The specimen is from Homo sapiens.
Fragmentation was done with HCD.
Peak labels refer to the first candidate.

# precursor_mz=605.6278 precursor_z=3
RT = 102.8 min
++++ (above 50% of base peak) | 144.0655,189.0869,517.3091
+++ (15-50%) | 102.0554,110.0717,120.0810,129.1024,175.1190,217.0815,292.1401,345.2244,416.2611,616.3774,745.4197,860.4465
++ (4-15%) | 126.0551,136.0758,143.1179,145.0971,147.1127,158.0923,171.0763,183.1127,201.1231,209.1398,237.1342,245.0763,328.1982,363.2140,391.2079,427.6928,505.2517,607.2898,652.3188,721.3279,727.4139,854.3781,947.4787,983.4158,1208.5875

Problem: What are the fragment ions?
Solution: 102.0554 [Imm-E]; 110.0717 [Imm-H]; 120.0810 [Imm-F]; 158.0923 [y1-NH3]; 175.1190 [y1]; 183.1127 [int VT-H2O]; 189.0869 [a2]; 201.1231 [int VT]; 209.1398 [int HV-CO]; 217.0815 [b2]; 237.1342 [int HV]; 245.0763 [int DE]; 292.1401 [int PGH]; 328.1982 [y3-NH3]; 345.2244 [y3]; 391.2079 [int PGHV]; 416.2611 [y4]; 505.2517 [int PGHVN]; 517.3091 [y5]; 616.3774 [y6]; 652.3188 [int PGHVNF]; 721.3279 [b7]; 727.4139 [y7-H2O]; 745.4197 [y7]; 860.4465 [y8]; 947.4787 [y9]; 1208.5875 [y11]

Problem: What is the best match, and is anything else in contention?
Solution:
* DTPGHVNFSDEVTAGLR - confident, 99%

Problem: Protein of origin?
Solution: 116 kDa U5 small nuclear ribonucleoprotein component (EFTUD2, Q15029), residues 204 to 220.

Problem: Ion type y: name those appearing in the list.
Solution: y1, y3, y4, y5, y6, y7, y8, y9 and y11.

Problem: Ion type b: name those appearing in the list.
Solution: b2 and b7.

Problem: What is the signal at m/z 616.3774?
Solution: The peak at m/z 616.3774 is the ion y6, which here means the last 6 residues (VTAGLR), charge 1+.